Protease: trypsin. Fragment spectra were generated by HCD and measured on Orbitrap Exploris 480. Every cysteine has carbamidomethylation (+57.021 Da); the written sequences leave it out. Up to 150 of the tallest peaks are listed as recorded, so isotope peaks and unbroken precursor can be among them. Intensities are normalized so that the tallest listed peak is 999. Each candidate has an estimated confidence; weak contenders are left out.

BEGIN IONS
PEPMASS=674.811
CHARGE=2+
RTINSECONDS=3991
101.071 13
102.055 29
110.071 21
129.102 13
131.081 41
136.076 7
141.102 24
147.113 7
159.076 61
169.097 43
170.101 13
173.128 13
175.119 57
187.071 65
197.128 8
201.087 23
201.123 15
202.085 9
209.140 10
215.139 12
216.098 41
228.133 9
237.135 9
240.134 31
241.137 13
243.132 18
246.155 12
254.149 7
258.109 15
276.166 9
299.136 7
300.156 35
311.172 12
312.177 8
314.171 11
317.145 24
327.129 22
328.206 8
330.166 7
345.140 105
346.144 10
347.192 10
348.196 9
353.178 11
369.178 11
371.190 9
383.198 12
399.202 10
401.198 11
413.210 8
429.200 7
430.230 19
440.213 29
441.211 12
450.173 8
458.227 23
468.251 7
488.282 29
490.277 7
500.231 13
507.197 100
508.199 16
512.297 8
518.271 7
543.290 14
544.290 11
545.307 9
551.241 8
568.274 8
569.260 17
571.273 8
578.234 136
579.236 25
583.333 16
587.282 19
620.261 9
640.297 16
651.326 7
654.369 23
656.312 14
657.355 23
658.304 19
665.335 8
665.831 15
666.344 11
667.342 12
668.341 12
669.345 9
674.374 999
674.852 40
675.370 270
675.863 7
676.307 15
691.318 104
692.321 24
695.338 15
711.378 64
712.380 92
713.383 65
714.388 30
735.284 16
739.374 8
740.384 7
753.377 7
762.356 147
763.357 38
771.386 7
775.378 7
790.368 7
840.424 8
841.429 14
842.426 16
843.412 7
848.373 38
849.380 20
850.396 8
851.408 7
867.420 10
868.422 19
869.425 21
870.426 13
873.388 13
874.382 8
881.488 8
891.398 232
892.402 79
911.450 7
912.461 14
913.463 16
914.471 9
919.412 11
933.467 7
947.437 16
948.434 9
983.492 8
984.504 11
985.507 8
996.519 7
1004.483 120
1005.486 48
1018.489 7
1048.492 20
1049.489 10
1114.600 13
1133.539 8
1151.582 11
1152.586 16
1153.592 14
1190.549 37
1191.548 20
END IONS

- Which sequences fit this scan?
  {"SAGEIEALAGCDR": "99%"}

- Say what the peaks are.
  y1 (175.119) | y3 (450.173) | y4 (507.197) | y5 (578.234) | y6 (691.318) | y7 (762.356) | y8 (891.398) | y9 (1004.483) | y11 (1190.549) | b2 (159.076) | b3 (216.098) | b4 (345.140) | b5 (458.227) | b7 (658.304) | b8 (771.386) | b9 (842.426) | y8-H2O (873.388) | b4-H2O (327.129) | b5-H2O (440.213) | b6-H2O (569.260) | b7-H2O (640.297) | b8-H2O (753.377) | a2 (131.081) | a4 (317.145) | a5 (430.230) | EA internal (201.087) | EI-CO internal (215.139) | EI internal (243.132) | AGE internal (258.109) | IEA internal (314.171) | AGEI internal (371.190) | GEIE internal (429.200) | E immonium (102.055) | b4+i (346.144) | y4+i (508.199) | y5+i (579.236) | y6+i (692.321) | y7+i (763.357) | y8+i (892.402) | y9+i (1005.486) | y11+i (1191.548)
Apparently also in the isolation window: GEITVLDNDDTR, 2+, precursor 674.32. Ions: b2 (187.071) | y2 (276.166) | b3 (300.156) | y5 (620.261) | y7 (848.373) | y8 (947.437) | y9 (1048.492)